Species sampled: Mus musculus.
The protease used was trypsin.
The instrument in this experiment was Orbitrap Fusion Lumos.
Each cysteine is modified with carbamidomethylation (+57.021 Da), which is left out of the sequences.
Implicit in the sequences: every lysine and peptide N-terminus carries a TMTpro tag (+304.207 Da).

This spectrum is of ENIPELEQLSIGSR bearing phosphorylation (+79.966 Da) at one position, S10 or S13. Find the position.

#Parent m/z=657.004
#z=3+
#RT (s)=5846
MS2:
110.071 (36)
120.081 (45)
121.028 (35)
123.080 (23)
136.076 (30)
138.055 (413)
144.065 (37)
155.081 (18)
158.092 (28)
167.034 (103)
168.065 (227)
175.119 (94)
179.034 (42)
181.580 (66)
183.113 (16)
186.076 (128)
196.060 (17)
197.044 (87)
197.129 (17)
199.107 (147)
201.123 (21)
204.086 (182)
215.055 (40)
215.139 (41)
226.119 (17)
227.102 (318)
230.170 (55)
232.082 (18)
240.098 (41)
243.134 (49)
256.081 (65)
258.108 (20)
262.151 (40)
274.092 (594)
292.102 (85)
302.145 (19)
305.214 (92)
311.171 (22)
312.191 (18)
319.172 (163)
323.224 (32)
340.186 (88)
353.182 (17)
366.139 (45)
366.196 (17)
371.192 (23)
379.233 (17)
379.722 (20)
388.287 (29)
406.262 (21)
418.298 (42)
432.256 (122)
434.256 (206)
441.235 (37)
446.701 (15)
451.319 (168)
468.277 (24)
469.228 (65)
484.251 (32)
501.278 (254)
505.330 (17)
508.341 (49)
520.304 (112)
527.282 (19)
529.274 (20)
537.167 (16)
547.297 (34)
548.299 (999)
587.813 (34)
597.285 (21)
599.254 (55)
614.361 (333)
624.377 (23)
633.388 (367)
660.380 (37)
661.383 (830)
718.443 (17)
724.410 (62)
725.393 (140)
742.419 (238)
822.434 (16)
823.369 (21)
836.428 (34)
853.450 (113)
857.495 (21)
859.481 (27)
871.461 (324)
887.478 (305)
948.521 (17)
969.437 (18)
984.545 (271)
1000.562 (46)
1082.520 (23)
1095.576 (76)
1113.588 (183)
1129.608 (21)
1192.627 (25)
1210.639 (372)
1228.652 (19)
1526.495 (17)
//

S10 bears the modification, and the peptide is ENIPELEQLS[+79.9663]IGSR. Judged by y2 at 262.151, y3 at 319.172 and y4 at 432.256, the fit is to S10 and not to S13.

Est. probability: 0.99
Annotated peaks:
y1: 175.119
y2: 262.151
y3: 319.172
y4: 432.256
y5: 599.254
y8: 969.437
y9: 1082.520
b1: 434.256
b2: 548.299
b3: 661.383
b5: 887.478
b6: 1000.562
b7: 1129.608
y1-NH3: 158.092
y3-NH3: 302.145
y5-H3PO4: 501.278
y6-H3PO4: 614.361
y7-H3PO4: 742.419
y7-NH3: 823.369
y8-H3PO4: 871.461
y9-H3PO4: 984.545
y10-H3PO4: 1113.588
y10-H2O^2: 597.285
y11-H3PO4: 1210.639
a1: 406.262
a2: 520.304
a3: 633.388
a5: 859.481
int(PE-CO): 199.107
int(EL-CO): 215.139
int(PE): 227.102
int(EQ-H2O): 240.098
int(EL): 243.134
int(EQ): 258.108
int(IPE): 340.186
int(LEQ-H2O): 353.182
int(LEQ): 371.192
int(PELE): 469.228
whole tag: 305.214